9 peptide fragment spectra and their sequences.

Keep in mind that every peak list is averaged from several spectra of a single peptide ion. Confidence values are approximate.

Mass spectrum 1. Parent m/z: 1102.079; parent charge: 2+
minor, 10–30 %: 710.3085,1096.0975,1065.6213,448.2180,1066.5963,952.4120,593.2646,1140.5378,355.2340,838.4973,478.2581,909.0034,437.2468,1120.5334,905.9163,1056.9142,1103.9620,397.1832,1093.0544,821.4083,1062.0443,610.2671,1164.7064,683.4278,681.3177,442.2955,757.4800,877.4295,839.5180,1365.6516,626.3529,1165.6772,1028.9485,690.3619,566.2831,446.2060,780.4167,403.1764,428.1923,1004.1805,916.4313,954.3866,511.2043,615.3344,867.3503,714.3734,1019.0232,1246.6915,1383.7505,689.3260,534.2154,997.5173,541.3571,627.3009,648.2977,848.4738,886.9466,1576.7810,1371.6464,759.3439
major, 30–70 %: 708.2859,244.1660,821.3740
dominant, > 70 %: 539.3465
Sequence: TC[Carbamidomethyl]IAFDLMSVNLADLPVVPK
Estimated confidence: confident, 99%
Share of listed intensity explained: 38%
Explained peaks:
- 539.3465: y5
- 708.2859: b6
- 244.1660: y2
- 821.3740: b7
- 1065.6213: y10
- 952.4120: b8
- 593.2646: b5
- 838.4973: y8
- 1120.5334: b10-H2O
- 1093.0544: prec-H2O 2+
- 1164.7064: y11
- 442.2955: y4
- 1365.6516: b12
- 626.3529: y12 2+
- 446.2060: b4
- 428.1923: b4-H2O

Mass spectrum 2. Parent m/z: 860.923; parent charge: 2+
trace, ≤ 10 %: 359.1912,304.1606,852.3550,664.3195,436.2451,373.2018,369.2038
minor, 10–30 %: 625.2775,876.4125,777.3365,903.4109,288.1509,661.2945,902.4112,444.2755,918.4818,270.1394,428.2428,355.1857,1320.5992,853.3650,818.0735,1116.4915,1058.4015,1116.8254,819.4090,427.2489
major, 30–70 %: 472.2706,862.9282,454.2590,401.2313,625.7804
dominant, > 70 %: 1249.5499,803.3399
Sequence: STVLAPSYVPSEADER
Estimated confidence: probable, 90%
Share of listed intensity explained: 68%
Explained peaks:
- 1249.5499: y11
- 803.3399: y7
- 472.2706: b5
- 454.2590: b5-H2O
- 401.2313: b4
- 625.7804: y11 2+ isotope
- 625.2775: y11 2+
- 903.4109: y8 isotope
- 288.1509: b3
- 902.4112: y8
- 444.2755: a5
- 918.4818: b9
- 270.1394: b3-H2O
- 1320.5992: y12
- 819.4090: b8
- 304.1606: y2
- 369.2038: internal LAPS

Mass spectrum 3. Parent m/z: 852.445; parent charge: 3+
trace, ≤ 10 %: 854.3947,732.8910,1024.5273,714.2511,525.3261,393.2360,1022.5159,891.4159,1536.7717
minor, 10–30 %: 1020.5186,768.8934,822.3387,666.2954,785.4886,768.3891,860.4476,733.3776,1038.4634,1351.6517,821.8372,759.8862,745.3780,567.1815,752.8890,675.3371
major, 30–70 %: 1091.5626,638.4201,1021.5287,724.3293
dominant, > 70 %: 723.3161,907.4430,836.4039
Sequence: SVKPLIFSC[Carbamidomethyl]FGDIALAIGENFEK
Estimated confidence: probable, 90%
Share of listed intensity explained: 80%
Explained peaks:
- 723.3161: y6
- 907.4430: y8
- 836.4039: y7
- 1091.5626: y10
- 638.4201: b6
- 1021.5287: y9 isotope
- 724.3293: y6 isotope
- 1020.5186: y9
- 768.8934: b14 2+ isotope
- 666.2954: y5
- 785.4886: b7
- 768.3891: b14 2+
- 860.4476: b16 2+
- 1351.6517: b12
- 759.8862: b14-NH3 2+
- 732.8910: b13 2+
- 525.3261: b5
- 393.2360: b7 2+
- 1022.5159: y9 2nd isotope

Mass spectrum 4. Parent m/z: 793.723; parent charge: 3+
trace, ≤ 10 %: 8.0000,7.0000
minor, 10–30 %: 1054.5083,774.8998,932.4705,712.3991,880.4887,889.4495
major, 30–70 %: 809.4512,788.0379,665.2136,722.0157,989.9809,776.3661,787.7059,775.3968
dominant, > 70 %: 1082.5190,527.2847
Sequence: SQGQDSDIHITTTDAPGKPAPSR
Estimated confidence: probable, 90%
Share of listed intensity explained: 80%
Explained peaks:
- 1082.5190: y21 2+
- 527.2847: y5
- 809.4512: y8
- 788.0379: prec-NH3 3+
- 722.0157: y21 3+
- 989.9809: y19 2+
- 787.7059: prec-H2O 3+
- 775.3968: y15 2+ isotope
- 774.8998: y15 2+
- 932.4705: y18 2+
- 712.3991: y7
- 880.4887: y9

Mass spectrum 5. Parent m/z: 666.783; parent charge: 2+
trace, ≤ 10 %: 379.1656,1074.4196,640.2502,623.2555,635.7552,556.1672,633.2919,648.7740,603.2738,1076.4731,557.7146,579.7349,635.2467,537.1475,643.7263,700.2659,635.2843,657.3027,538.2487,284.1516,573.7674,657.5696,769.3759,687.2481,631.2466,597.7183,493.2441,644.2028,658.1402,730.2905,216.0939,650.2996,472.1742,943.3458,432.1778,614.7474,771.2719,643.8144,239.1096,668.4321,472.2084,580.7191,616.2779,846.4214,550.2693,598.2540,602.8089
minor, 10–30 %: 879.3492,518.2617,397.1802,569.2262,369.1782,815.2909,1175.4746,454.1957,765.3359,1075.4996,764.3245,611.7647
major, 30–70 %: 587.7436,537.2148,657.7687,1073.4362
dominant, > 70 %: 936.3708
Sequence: SATHGDMDQNTR
Estimated confidence: confident, 99%
Share of listed intensity explained: 64%; Source protein: Eukaryotic initiation factor 4A (Q41741)
Explained peaks:
- 936.3708: y8
- 587.7436: y10 2+
- 537.2148: y9 2+
- 657.7687: prec-H2O 2+
- 1073.4362: y9
- 879.3492: y7
- 518.2617: y4
- 397.1802: b4
- 569.2262: b6
- 369.1782: a4
- 815.2909: b8
- 454.1957: b5
- 764.3245: y6
- 379.1656: b4-H2O
- 623.2555: y11 2+
- 633.2919: y5
- 579.7349: b11 2+
- 700.2659: b7
- 216.0939: internal NT
- 472.1742: b9 2+
- 943.3458: b9
- 614.7474: y11-NH3 2+
- 239.1096: internal TH

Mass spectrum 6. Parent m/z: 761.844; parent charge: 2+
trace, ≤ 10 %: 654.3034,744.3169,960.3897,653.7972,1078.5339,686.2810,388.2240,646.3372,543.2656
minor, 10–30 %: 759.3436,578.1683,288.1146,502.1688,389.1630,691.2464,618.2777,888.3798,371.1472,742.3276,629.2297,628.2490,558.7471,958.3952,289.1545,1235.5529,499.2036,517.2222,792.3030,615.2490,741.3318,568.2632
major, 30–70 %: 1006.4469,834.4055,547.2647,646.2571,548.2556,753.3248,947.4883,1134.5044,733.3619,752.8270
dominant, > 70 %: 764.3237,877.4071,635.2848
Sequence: TDATQELESC[Carbamidomethyl]VNR
Estimated confidence: confident, 99%
Share of listed intensity explained: 69%
Explained peaks:
- 764.3237: y6
- 877.4071: y7
- 635.2848: y5
- 1006.4469: y8
- 646.2571: b6
- 548.2556: y4
- 753.3248: prec-NH3 2+
- 1134.5044: y9
- 752.8270: prec-H2O 2+
- 759.3436: b7
- 288.1146: b3
- 389.1630: b4
- 618.2777: y10 2+
- 888.3798: b8
- 371.1472: b4-H2O
- 629.2297: b6-NH3
- 628.2490: b6-H2O
- 558.7471: y9-H2O 2+
- 958.3952: b9-NH3
- 289.1545: y2
- 1235.5529: y10
- 499.2036: b5-H2O
- 517.2222: b5
- 741.3318: b7-H2O
- 654.3034: y11 2+ isotope
- 653.7972: y11 2+
- 388.2240: y3

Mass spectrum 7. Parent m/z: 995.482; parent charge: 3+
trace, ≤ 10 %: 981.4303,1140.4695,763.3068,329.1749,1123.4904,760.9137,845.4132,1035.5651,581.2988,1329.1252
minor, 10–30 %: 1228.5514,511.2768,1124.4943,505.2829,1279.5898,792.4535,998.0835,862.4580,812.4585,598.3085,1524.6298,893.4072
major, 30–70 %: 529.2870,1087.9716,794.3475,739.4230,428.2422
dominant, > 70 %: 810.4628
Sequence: TQVVTPIAPLNQQAGYYC[Carbamidomethyl]SVC[Carbamidomethyl]EC[Carbamidomethyl]VVK
Estimated confidence: probable, 90%
Share of listed intensity explained: 74%
Explained peaks:
- 810.4628: b8
- 529.2870: b5
- 1087.9716: y18 2+
- 794.3475: y6
- 739.4230: b7
- 428.2422: b4
- 1228.5514: y21 2+
- 511.2768: b5-H2O
- 505.2829: y4
- 792.4535: b8-H2O
- 893.4072: y7
- 1140.4695: y9
- 329.1749: b3
- 1123.4904: y19 2+
- 581.2988: internal PLNQQ

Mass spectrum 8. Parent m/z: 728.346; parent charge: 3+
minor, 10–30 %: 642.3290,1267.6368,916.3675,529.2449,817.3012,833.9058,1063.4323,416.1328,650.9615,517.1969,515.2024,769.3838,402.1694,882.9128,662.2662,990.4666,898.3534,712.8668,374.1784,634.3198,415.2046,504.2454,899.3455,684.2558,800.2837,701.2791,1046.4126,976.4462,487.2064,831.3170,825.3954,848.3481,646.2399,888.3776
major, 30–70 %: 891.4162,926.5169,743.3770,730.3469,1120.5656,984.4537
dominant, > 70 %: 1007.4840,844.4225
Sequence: SGAWDENGVFIYTTLNHMK
Estimated confidence: confident, 99%
Share of listed intensity explained: 74%
Explained peaks:
- 1007.4840: y8
- 844.4225: y7
- 891.4162: y15 2+
- 743.3770: y6
- 1120.5656: y9
- 984.4537: y16 2+
- 642.3290: y5
- 1267.6368: y10
- 916.3675: b9
- 529.2449: y4
- 817.3012: b8
- 833.9058: y14 2+
- 1063.4323: b10
- 416.1328: internal DENG
- 517.1969: b5
- 769.3838: y13 2+
- 402.1694: b4
- 990.4666: y8-NH3
- 898.3534: b9-H2O
- 374.1784: a4
- 634.3198: y10 2+
- 415.2046: y3
- 504.2454: y8 2+
- 899.3455: b9-NH3
- 1046.4126: b10-NH3
- 825.3954: y14-NH3 2+
- 646.2399: b6
- 888.3776: a9

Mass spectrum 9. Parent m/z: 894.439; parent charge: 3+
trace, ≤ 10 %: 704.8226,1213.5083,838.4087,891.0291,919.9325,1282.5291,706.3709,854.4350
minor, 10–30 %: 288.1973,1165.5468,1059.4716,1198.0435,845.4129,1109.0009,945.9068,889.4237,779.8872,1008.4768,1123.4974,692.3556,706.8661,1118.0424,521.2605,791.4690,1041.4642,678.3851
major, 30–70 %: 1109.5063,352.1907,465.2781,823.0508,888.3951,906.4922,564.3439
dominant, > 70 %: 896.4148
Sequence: TIHIVNLDPAAEHFDYPVDMDIR
Estimated confidence: confident, 99%
Share of listed intensity explained: 68%
Explained peaks:
- 1109.5063: y19 2+ isotope
- 352.1907: b3
- 465.2781: b4
- 823.0508: y21 3+
- 888.3951: y15 2+
- 906.4922: b8
- 564.3439: b5
- 288.1973: y2
- 1165.5468: y20 2+
- 1059.4716: y18 2+
- 845.4129: y7
- 1109.0009: y19 2+
- 945.9068: y16 2+
- 779.8872: b14 2+
- 1008.4768: y8
- 1123.4974: y9
- 791.4690: b7
- 678.3851: b6
- 706.3709: b13 2+

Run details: This sample is of Zea mays origin. How were the ions fragmented? By CID.